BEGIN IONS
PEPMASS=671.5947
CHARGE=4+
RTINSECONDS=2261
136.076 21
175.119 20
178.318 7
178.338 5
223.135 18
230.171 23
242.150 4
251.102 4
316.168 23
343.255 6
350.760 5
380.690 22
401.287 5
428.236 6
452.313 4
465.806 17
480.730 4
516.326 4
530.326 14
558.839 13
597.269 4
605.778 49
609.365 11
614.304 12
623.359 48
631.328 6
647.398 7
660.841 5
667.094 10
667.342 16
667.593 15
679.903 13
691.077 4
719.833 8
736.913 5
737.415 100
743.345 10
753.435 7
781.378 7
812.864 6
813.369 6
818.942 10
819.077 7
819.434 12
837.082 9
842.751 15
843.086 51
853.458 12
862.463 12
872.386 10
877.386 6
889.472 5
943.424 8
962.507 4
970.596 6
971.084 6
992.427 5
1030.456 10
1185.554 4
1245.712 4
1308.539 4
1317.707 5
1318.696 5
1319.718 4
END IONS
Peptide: [TMT6plex]-LK[TMT6plex]TEEGEIDYSAEEGENRR
P(correct): 99%
Modified residues: a TMT 6/10/11-plex tag on the N-terminus and a TMT 6/10/11-plex tag on K2; Elemental formula: C107[13C]8H185N29[15N]2O42; Calculated monoisotopic mass: 2682.3502 Da; Cleavages seen: 15 of 18; Protein match: Heterogeneous nuclear ribonucleoprotein L-like (HNRNPLL, Q8WVV9); Position in protein: 25-43; Observed mass: 2682.350 Da; Stretches of unproven order: A12-E13, G15-E16, N17-R18
Matched peaks: imm. Y = 136.076 | y1 = 175.119 | y3^2 = 223.135 | intact tag = 230.171 | internal YS = 251.102 | y5^2 = 316.168 | b1 = 343.255 | b2^2 = 350.760 | y6^2 = 380.690 | b3^2 = 401.287 | y3-NH3 = 428.236 | b4^2 = 465.806 | y8^2 = 480.730 | b5^2 = 530.326 | b6^2 = 558.839 | y10-NH3^2 = 597.269 | y10^2 = 605.778 | y5-NH3 = 614.304 | b7^2 = 623.359 | y5 = 631.328 | precursor-H2O^4 = 667.094 | precursor-NH3^4 = 667.342 | precursor-NH3^4 iso1 = 667.593 | b8^2 = 679.903 | y12^2 = 719.833 | b9^2 = 737.415 | y6-NH3 = 743.345 | y14^2 = 812.864 | y14^2 iso1 = 813.369 | b10^2 = 818.942 | b18^3 = 837.082 | b11-H2O^2 = 853.458 | b11^2 = 862.463 | y7-NH3 = 872.386 | y15^2 = 877.386 | b12-NH3^2 = 889.472 | y8-NH3 = 943.424 | b13^2 = 962.507 | y17^2 = 992.427 | y9-NH3 = 1030.456 | b7 = 1245.712 | y11-NH3 = 1308.539

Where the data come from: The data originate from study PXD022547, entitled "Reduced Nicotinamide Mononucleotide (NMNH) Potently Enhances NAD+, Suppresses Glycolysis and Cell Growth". Sample organism: Homo sapiens. Proteolysis was carried out with trypsin. Fragmentation was carried out by HCD, with Orbitrap Fusion Lumos as the instrument.